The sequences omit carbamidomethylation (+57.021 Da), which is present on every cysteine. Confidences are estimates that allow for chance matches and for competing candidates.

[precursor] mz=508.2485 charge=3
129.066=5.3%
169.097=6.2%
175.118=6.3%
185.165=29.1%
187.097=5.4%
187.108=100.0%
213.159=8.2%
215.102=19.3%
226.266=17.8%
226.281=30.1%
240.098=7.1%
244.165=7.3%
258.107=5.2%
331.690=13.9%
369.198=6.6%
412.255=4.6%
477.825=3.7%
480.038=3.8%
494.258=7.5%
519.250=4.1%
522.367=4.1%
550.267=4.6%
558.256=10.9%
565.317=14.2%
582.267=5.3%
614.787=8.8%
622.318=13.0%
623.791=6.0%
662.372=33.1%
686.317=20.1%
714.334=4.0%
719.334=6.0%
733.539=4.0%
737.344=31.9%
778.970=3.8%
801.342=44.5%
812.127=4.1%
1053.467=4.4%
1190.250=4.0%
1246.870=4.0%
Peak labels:
* 175.118 = y(1)
* 369.198 = y(3)
* 565.317 = y(5)
* 662.372 = y(6)
* 331.690 = y(6)^2
* 1053.467 = y(9)
* 213.159 = b(2)
* 714.334 = b(6)
* 185.165 = a(2)
Top hit: IVEQEDM(ox)PPVGHR
Reliability: 99%
Elemental formula: C64H103N19O22S
Precursor error: -0.6 ppm
Explained intensity: 23%

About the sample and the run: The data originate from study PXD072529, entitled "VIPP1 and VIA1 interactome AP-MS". Species listed for the study: Synechocystis sp. PCC 6803 and Chlamydomonas reinhardtii. Recorded for this sample: extract: co-immunoprecipitation eluate, in-gel trypsin digest. Digestion of the proteins employed trypsin. The fragmentation method was HCD.